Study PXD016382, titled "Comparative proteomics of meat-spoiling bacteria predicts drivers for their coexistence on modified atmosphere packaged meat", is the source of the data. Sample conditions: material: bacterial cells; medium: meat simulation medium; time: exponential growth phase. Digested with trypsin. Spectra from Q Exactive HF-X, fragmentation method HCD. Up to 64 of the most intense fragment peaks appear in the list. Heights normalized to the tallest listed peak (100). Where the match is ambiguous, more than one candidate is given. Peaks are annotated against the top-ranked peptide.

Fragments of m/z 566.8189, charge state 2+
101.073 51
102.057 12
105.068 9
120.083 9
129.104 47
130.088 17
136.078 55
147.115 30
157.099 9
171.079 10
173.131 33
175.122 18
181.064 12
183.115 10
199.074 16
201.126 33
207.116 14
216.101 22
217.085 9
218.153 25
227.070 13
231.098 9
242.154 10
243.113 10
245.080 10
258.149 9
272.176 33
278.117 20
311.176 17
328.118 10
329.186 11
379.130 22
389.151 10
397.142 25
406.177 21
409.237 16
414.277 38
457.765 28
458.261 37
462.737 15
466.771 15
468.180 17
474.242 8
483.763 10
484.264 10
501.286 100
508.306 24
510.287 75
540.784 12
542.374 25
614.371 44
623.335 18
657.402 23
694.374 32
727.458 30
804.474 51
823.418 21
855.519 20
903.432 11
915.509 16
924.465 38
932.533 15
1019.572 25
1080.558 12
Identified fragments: y(4) = 501.286, imm. Y = 136.078, imm. Q = 101.073, y(5) = 614.371, y(6) = 727.458, b(3) = 406.177, b(2) = 278.117, y(7) = 855.519, y(1) = 175.122, y(4)-NH3 = 484.264, b(3)-NH3 = 389.151
Potential peptides:
- YNQLLPTQR (prob. 0.99)
Modified residues: none; Theoretical neutral mass: 1131.6037 Da; Mass error: +17.3 ppm; Matched intensity: 26%; Backbone bonds with an ion: 5 of 8; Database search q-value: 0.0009; Neutral mass: 1131.623 Da; Order taken from the database: Y1-N2, P6-Q8
Probable co-eluting peptide: EDTSALGVTEADVHPR, 3+, precursor 566.28. Ions: b(2) = 245.080, y(2) = 272.176, y(3) = 409.237, y(4) = 508.306, y(5) = 623.335, y(6) = 694.374, y(7) = 823.418, y(8) = 924.465, y(10) = 1080.558